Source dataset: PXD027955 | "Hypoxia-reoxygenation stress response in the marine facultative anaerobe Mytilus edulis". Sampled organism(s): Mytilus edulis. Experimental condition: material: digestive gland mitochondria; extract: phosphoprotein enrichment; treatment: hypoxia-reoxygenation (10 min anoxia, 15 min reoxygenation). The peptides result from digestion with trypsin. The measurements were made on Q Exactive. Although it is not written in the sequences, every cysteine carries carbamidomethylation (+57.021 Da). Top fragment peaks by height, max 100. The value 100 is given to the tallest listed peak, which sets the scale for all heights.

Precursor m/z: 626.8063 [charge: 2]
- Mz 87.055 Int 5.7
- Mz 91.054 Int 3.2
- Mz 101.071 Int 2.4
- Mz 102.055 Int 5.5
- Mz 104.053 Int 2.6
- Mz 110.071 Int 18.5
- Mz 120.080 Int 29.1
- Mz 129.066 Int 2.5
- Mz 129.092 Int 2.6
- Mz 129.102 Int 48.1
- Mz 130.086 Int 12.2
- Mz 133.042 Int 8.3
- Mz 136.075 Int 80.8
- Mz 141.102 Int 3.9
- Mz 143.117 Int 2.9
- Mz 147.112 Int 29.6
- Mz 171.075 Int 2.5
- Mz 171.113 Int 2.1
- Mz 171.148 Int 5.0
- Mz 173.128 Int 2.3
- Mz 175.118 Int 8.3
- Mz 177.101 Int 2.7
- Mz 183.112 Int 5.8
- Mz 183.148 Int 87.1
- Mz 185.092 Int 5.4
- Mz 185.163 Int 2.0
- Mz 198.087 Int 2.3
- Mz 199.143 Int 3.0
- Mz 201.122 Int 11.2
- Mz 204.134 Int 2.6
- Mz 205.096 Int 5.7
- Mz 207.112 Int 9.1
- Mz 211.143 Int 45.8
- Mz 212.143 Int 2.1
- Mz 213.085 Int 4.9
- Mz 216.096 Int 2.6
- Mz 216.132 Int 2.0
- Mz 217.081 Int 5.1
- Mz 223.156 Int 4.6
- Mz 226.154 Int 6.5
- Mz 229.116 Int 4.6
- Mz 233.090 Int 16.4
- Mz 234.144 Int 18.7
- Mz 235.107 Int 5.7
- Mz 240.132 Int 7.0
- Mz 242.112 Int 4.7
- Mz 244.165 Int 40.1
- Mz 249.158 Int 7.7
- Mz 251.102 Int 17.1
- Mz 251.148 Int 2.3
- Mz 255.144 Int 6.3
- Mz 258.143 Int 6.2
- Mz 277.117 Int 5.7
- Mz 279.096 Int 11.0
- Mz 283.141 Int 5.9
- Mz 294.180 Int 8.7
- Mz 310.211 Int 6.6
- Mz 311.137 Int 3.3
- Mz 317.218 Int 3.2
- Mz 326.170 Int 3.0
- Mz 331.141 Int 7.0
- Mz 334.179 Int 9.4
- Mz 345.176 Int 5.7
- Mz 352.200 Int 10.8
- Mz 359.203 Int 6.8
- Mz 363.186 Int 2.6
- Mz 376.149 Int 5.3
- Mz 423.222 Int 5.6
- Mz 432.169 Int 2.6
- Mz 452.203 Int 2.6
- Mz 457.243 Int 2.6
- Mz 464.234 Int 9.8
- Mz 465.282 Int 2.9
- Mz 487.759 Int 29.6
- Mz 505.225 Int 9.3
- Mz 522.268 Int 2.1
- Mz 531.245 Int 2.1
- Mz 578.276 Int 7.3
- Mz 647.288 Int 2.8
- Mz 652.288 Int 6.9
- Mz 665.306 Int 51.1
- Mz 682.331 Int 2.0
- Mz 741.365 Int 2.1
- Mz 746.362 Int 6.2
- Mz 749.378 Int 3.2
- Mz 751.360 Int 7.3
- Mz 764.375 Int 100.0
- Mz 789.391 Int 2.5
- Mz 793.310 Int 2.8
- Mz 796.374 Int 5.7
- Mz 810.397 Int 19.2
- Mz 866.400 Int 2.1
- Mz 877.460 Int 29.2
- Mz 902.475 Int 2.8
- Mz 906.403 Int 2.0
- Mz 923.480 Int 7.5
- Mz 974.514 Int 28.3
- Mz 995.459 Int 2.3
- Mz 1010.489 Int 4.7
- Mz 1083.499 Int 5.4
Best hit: YDPIVSNTESK
Confidence: 99%
Close rivals: none
Calculated monoisotopic mass: 1251.5983 Da; Precursor error: -0.2 ppm; Intensity explained: 61%; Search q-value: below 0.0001; Order not shown by the fragments: Y1-D2
Peaks accounted for: 87.055 is imm N, 102.055 is imm E, 129.102 is y1-H2O, 130.086 is y1-NH3, 136.075 is imm Y, 147.112 is y1, 183.148 is internal-PI-CO, 185.092 is internal-DP-CO, 198.087 is internal-NT-H2O, 211.143 is internal-PI, 213.085 is internal-DP, 216.096 is internal-NT, 216.132 is y2-H2O, 217.081 is internal-ES, 234.144 is y2, 251.102 is a2, 279.096 is b2, 310.211 is internal-PIV, 326.170 is internal-DPI, 345.176 is y3-H2O, 363.186 is y3, 376.149 is b3, 432.169 is internal-SNTE, 464.234 is y4, 487.759 is y9++, 578.276 is y5, 665.306 is y6, 746.362 is y7-H2O, 764.375 is y7, 877.460 is y8, 974.514 is y9
Likely interfering peptide: VACIGAWHPSR [z=2] - 171.113 is b2, 175.118 is y1, 331.141 is b3, 359.203 is y3, 810.397 is y7, 923.480 is y8